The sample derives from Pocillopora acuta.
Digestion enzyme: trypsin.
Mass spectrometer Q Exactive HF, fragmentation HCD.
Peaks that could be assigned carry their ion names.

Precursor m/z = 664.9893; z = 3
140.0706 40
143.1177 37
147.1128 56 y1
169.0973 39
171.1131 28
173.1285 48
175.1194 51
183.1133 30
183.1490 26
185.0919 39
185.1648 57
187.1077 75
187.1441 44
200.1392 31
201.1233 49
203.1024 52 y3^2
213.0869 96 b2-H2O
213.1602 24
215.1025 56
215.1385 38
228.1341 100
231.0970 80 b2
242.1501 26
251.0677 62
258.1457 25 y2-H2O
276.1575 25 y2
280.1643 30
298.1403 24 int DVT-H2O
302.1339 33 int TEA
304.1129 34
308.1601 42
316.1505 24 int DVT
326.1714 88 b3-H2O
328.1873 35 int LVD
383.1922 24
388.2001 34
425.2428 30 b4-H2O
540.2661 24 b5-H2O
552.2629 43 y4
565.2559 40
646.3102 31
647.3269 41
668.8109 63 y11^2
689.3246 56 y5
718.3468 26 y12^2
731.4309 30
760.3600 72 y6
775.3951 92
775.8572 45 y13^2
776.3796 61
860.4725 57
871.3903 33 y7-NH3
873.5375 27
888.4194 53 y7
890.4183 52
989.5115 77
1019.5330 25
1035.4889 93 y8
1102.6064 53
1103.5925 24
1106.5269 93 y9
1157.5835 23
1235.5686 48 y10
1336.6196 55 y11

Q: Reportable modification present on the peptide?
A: The answer is no.

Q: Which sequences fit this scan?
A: ETLVDVTEAFQAHFEEK
Probability correct: 99%

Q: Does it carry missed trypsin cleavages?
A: No, none.

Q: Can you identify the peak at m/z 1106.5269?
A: The ion y9 gives the peak at m/z 1106.5269; it corresponds to the last 9 residues (AFQAHFEEK), charge 1+.

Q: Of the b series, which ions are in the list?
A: b2.